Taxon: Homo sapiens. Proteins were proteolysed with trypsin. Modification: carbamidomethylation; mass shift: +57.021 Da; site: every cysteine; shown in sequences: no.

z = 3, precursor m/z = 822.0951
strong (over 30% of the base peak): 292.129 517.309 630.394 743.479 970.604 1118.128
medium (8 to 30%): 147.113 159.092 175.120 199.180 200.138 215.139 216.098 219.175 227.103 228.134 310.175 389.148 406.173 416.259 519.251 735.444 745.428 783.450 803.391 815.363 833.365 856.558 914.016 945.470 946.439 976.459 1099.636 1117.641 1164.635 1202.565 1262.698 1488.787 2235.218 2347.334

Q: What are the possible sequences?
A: YQNILEQSPEYENLLLTLQR
How sure: 99%

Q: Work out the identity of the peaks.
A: y1 at 175.120, y3 at 416.259, y4 at 517.309, y5 at 630.394, y6 at 743.479, y7 at 856.558, y8 at 970.604, y9 at 1099.636, y10 at 1262.698, y12 at 1488.787, b2 at 292.129, b3 at 406.173, b4 at 519.251, b8 at 976.459, b10 at 1202.565, b3-NH3 at 389.148, internal NI-CO at 200.138, internal LT at 215.139, internal QS at 216.098, internal PE at 227.103, internal NI at 228.134

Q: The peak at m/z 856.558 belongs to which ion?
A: That peak, m/z 856.558, is y7: the last 7 residues (LLLTLQR), charge 1+.

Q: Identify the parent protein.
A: Nesprin-1 (SYNE1, Q8NF91), residues 4605 to 4624.

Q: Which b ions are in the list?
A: b2, b3, b4, b8 and b10.

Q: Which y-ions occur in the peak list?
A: y1, y3, y4, y5, y6, y7, y8, y9, y10 and y12.